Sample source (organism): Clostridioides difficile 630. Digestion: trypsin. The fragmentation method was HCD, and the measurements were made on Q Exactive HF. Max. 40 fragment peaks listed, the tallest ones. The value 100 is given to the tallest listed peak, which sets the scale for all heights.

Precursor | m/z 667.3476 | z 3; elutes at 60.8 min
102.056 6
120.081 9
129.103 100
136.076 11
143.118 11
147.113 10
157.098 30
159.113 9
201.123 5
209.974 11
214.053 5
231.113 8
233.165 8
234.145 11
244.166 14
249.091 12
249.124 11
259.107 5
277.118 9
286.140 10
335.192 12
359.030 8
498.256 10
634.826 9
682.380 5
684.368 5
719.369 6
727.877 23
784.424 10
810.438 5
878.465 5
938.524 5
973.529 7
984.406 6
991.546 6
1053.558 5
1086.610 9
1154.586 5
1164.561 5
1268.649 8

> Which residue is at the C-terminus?
Residue: lysine (K).

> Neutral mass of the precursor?
Applying (m/z − 1.00728) × 3 yields 1999.021 Da.

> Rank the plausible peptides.
- GVEFISVNTDKQALYTSK	very strong

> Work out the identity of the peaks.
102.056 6 E immonium
120.081 9 F immonium
129.103 100 a2
136.076 11 Y immonium
143.118 11 ?
147.113 10 y1
157.098 30 b2
159.113 9 ?
201.123 5 int IS
209.974 11 ?
214.053 5 ?
231.113 8 ?
233.165 8 ?
234.145 11 y2
244.166 14 ?
249.091 12 ?
249.124 11 int EF-28
259.107 5 int EF-18
277.118 9 int EF
286.140 10 b3
335.192 12 y3
359.030 8 ?
498.256 10 y4
634.826 9 y11(2+)
682.380 5 y6
684.368 5 y12(2+)
719.369 6 y13-17(2+)
727.877 23 y13(2+)
784.424 10 y14(2+)
810.438 5 y7
878.465 5 ?
938.524 5 y8
973.529 7 ?
984.406 6 ?
991.546 6 ?
1053.558 5 y9
1086.610 9 ?
1154.586 5 ?
1164.561 5 ?
1268.649 8 y11

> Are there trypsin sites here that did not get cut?
It contains 1, located after K11.

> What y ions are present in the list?
y1, y2, y3, y4, y6, y7, y8, y9, y11, y12, y13 and y14.

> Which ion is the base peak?
m/z: 129.103 | Ion: a2 | Description: the first 2 residues (GV), charge 1+, minus CO